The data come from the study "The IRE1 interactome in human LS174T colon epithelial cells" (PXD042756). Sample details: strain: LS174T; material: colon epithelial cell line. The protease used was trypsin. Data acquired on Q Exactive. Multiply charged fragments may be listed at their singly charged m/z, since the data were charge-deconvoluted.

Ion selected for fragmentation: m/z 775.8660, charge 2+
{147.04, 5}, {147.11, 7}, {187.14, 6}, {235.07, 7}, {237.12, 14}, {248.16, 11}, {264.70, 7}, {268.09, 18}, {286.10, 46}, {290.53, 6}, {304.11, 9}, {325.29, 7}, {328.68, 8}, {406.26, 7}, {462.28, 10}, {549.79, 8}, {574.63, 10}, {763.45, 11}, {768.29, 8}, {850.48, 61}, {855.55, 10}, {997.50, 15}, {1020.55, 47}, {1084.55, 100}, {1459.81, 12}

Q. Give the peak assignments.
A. 147.11 -> y1 +K, 248.16 -> y2 +T, 462.28 -> y4 +TL, 763.45 -> y7 +STL, 850.48 -> y8 +S, 997.50 -> y9 +M(ox), 1084.55 -> y10 +S, 304.11 -> b3 +DST, 1020.55 -> y10-CH4SO, 286.10 -> b3-H2O, 235.07 -> int SM(ox)

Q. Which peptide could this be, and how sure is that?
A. {"DSTYSM(ox)SSTLTLTK": "high, 99%"}

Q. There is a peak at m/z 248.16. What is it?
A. m/z 248.16 is y2: the last 2 residues (TK), charge 1+.